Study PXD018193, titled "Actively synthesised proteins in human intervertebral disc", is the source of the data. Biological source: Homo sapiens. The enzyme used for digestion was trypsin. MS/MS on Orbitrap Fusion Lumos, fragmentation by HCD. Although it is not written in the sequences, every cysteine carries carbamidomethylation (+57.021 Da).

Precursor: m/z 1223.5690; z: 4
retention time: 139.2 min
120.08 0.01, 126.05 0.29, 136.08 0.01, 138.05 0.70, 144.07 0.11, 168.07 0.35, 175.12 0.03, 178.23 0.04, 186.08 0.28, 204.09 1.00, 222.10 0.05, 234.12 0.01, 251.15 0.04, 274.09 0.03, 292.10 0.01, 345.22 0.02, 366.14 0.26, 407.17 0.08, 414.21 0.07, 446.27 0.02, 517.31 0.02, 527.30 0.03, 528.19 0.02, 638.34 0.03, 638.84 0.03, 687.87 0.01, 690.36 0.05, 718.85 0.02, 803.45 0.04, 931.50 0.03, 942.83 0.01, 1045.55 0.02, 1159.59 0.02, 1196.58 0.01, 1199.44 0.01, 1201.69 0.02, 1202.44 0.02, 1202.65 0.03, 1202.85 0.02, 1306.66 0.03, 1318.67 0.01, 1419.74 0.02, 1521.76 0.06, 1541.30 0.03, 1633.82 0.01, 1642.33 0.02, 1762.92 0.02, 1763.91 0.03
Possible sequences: no peptide assigned
Precursor neutral mass: 4890.247 Da